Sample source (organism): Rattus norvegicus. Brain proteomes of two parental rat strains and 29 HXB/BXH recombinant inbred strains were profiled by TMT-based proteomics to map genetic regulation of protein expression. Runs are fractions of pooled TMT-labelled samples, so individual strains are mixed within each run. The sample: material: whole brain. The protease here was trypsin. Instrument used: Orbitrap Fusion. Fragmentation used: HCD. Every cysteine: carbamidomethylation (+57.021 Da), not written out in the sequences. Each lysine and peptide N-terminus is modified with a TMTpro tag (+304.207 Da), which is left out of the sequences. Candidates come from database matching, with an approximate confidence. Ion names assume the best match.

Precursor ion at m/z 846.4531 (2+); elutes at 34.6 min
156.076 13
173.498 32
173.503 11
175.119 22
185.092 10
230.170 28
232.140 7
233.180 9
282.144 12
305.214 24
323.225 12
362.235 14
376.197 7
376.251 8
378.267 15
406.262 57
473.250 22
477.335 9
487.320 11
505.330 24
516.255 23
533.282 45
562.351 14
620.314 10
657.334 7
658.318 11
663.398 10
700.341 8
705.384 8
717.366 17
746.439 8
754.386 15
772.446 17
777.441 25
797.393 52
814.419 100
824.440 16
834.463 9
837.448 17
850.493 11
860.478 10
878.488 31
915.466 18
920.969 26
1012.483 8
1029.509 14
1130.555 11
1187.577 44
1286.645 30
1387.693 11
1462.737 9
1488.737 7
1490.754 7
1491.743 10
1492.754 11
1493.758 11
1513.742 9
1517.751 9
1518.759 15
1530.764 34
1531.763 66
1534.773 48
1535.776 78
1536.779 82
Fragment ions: y1 = 175.12, PS internal = 185.09, y2 = 232.14, PPS internal = 282.14, cleaved tag = 305.21, a1 = 378.27, b1 = 406.26, a2 = 477.34, b2-H2O = 487.32, b2 = 505.33, y5-NH3 = 516.26, y5 = 533.28, b3 = 562.35, y6 = 620.31, b4 = 663.40, y7-NH3 = 700.34, y7 = 717.37, b5 = 777.44, y8-NH3 = 797.39, y8 = 814.42, p-H2O(2+) = 837.45, a6 = 850.49, b6-H2O = 860.48, b6 = 878.49, y9 = 915.47, y10-NH3 = 1012.48, y10 = 1029.51, y11 = 1130.56, y12 = 1187.58, y13 = 1286.65
Assignment: TVGTNTPPSPGFGR [confident]
PTMs: only the fixed ones; Chemical formula: C68[13C]7H119N19[15N]2O23; Monoisotopic mass: 1690.8963 Da; Share of listed intensity explained: 50%; Bond coverage: 11 of 13; Precursor neutral mass: 1690.892 Da